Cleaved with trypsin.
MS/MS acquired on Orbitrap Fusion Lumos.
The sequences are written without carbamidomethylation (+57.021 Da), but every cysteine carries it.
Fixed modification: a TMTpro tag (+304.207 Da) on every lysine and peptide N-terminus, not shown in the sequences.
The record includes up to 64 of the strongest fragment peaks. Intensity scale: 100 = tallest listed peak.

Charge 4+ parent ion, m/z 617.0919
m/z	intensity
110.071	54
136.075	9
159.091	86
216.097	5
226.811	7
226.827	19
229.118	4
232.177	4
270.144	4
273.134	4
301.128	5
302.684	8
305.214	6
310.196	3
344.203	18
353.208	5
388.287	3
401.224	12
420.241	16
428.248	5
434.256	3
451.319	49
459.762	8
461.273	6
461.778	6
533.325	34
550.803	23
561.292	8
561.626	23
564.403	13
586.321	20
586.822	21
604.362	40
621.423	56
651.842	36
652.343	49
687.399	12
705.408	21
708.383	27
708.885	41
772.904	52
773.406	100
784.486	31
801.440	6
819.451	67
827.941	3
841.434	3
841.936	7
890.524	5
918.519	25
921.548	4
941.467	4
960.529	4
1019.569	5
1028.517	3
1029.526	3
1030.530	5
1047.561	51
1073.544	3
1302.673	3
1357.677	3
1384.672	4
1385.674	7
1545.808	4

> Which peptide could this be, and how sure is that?
GREPQLDAMLEHYGIK - 99%

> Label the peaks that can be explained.
110.071: immonium H, 136.075: immonium Y, 305.214: tag ion, 451.319: y1, 461.273: y5²⁺, 461.778: y5²⁺ isotope, 550.803: b7²⁺, 561.292: b12³⁺, 564.403: y2, 586.321: b8²⁺, 586.822: b8²⁺ isotope, 621.423: y3, 651.842: b9²⁺, 652.343: b9²⁺ isotope, 708.383: b10²⁺, 708.885: b10²⁺ isotope, 772.904: b11²⁺, 784.486: y4, 841.434: b12²⁺, 921.548: y5, 1302.673: b9

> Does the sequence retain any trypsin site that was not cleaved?
Missed after R2; count 1.

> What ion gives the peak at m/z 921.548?
m/z 921.548 is identified as y5, representing the last 5 residues (HYGIK), charge 1+.

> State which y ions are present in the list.
y1, y2, y3, y4 and y5.